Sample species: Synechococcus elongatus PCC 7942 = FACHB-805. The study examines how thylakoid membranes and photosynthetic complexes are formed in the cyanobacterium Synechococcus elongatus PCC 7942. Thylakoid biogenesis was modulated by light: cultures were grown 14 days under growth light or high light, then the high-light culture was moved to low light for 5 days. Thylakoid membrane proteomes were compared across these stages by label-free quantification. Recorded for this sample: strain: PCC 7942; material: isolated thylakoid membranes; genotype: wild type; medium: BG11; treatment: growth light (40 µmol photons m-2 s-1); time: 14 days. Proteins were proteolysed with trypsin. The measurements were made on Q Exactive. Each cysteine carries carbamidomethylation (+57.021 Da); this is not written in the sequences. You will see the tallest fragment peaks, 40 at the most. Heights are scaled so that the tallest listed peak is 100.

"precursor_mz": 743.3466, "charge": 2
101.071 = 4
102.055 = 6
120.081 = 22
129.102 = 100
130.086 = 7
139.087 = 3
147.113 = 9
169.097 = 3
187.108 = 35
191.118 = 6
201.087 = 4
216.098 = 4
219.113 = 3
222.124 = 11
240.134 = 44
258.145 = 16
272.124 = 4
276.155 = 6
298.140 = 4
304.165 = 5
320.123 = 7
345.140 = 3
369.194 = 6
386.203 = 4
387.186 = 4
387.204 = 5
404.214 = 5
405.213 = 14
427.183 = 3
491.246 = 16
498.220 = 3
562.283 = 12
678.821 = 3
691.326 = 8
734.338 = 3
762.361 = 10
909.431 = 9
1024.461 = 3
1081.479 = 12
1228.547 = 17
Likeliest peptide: EKFGDFAEASQEK
Probability correct: 0.99
Modified residues: none
Calculated mass: 1484.6783 Da
Explained intensity: 84%
Bonds covered: 12 of 12
Precursor neutral mass: 1484.679 Da
Residues whose order the peaks leave open: none
Assignments: [(101.07, "immonium Q"), (102.06, "a1+"), (120.08, "immonium F"), (129.10, "y1-H2O+"), (130.09, "y1-NH3+"), (147.11, "y1+"), (191.12, "int. FA-CO"), (201.09, "int. AE"), (216.10, "int. SQ"), (219.11, "int. FA"), (240.13, "b2-H2O+"), (258.15, "b2+"), (272.12, "int. AEA"), (276.16, "y2+"), (320.12, "int. FGD"), (345.14, "int. SQE"), (386.20, "y3-H2O+"), (387.19, "y3-NH3+"), (387.20, "b3-H2O+"), (404.21, "y3+"), (405.21, "b3+"), (491.25, "y4+"), (562.28, "y5+"), (678.82, "y12++"), (691.33, "y6+"), (734.34, "precursor-H2O++"), (762.36, "y7+"), (909.43, "y8+"), (1024.46, "y9+"), (1081.48, "y10+"), (1228.55, "y11+")]